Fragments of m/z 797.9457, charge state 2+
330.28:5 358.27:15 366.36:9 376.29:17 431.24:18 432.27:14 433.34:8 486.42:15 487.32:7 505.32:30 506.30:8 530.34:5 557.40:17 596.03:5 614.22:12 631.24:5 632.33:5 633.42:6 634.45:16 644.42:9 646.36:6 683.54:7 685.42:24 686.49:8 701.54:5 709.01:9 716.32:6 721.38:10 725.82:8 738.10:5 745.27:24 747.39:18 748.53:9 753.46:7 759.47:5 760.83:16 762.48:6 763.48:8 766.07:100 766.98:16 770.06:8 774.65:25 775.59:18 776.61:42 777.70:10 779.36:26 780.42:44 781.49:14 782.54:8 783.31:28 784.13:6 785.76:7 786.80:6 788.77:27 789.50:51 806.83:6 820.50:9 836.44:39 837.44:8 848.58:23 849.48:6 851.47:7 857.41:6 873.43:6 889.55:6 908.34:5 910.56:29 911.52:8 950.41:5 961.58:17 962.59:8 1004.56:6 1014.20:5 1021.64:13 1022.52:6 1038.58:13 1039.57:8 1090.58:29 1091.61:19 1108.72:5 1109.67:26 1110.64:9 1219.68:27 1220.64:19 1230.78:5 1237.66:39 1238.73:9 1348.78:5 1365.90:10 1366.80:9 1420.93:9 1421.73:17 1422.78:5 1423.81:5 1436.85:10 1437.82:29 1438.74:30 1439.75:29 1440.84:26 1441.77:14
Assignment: [+229.1629]-QQAQYLEEK[+229.1629] (0.99)
Elemental formula: C65[13C]8H117N15[15N]2O22
Bonds covered: 8 of 8
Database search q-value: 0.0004
Protein: A-kinase anchor protein 13 (AKAP13, Q12802)
Organism: Homo sapiens
Observed mass: 1593.877 Da
What each peak is: y8 = 1237.66; y2 = 505.32; y5 = 910.56; b7 = 1090.58; b8 = 1219.68; y7 = 1109.67; b4 = 685.42; b5 = 848.58; y4 = 747.39; b3 = 557.40; y1 = 376.29; b6 = 961.58; y3 = 634.45; b1 = 358.27; b2 = 486.42; y6 = 1038.58; y4 iso1 = 748.53; y7 iso1 = 1110.64; a5 = 820.50; y8 iso1 = 1238.73; y5 iso1 = 911.52; y6 iso1 = 1039.57; b6 iso1 = 962.59; y2 iso1 = 506.30; b4 iso1 = 686.49; b5 iso1 = 849.48; a1 = 330.28

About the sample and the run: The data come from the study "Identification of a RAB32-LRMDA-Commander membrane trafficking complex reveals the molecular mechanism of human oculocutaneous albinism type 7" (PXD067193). The analysed material came from Homo sapiens. Experimental condition: material: GFP-trap pulldown from cultured cells; treatment: GFP-trap pull-down; method: TMT 10plex, high-pH fractionated, SPS-MS3, Proteome Discoverer result file. Proteins were proteolysed with trypsin. Acquired with CID fragmentation. Fragment tolerance: 0.5 m/z.